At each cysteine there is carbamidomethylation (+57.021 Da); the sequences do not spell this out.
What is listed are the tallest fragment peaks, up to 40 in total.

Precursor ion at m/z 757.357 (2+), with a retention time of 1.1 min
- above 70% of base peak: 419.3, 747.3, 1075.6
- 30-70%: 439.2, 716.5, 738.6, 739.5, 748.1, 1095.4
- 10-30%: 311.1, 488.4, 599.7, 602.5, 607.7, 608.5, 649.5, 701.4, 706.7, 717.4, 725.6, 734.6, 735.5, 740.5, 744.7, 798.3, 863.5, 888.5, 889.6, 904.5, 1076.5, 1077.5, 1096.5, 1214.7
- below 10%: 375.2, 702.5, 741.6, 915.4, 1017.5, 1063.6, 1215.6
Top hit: M[Oxidation]YQPDFPTVPFR (confidence 0.90)
Share of listed intensity explained: 48%; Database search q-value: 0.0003; Precursor neutral mass: 1512.699 Da; Order taken from the database: M1-Y2, P4-D5, P7-V9, P10-R12
Assignments:
y3: 419.3
y6: 716.5
y7: 863.5
y9: 1075.6
y10^2: 602.5
b2: 311.1
b3: 439.2
b6: 798.3
b9: 1095.4
y6 M+1: 717.4
y9 M+1: 1076.5
b9 M+1: 1096.5

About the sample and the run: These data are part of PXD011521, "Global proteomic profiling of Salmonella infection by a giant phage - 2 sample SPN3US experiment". The study profiles the proteome of Salmonella enterica serovar Typhimurium cells infected with the giant phage SPN3US. It compares them with an uninfected culture at 20 minutes post infection. Each sample's gel lane was cut into six slices that were analysed separately. enzyme=trypsin. Instrument for these spectra: LTQ Orbitrap Velos. Fragments were measured at unit resolution, so match them within 0.5 m/z.